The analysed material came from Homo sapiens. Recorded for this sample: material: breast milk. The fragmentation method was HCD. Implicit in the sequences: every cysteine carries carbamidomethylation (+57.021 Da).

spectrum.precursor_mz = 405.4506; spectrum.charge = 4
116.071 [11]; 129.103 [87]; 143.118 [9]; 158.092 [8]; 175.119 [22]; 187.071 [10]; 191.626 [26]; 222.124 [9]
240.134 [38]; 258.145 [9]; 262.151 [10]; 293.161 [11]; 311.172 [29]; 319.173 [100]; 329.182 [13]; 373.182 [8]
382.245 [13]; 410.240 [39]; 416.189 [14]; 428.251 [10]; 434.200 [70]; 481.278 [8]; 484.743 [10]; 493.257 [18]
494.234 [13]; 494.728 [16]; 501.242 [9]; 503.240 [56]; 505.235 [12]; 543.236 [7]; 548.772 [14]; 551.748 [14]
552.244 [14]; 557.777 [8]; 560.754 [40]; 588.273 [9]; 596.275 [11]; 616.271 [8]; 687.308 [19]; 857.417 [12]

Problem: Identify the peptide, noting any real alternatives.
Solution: EKAVADTRDQADGSR
Confidence in the match: confident

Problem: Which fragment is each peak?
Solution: 175.119 -> y1, 262.151 -> y2, 319.173 -> y3, 434.200 -> y4, 505.235 -> y5, 503.240 -> y9++, 560.754 -> y10++, 596.275 -> y11++, 258.145 -> b2, 329.182 -> b3, 428.251 -> b4, 557.777 -> b10++, 158.092 -> y1-NH3, 416.189 -> y4-H2O, 616.271 -> y6-NH3, 494.234 -> y9-H2O++, 494.728 -> y9-NH3++, 551.748 -> y10-H2O++, 552.244 -> y10-NH3++, 240.134 -> b2-H2O, 311.172 -> b3-H2O, 410.240 -> b4-H2O, 481.278 -> b5-H2O, 484.743 -> b9-H2O++, 548.772 -> b10-H2O++, 187.071 -> int AD, 373.182 -> int DTR, 501.242 -> int TRDQ

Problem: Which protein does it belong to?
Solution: Polymeric immunoglobulin receptor (PIGR, P01833), residues 608 to 622.

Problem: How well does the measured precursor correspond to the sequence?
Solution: The calculated value is m/z 405.4499, and the resulting error is +1.6 ppm.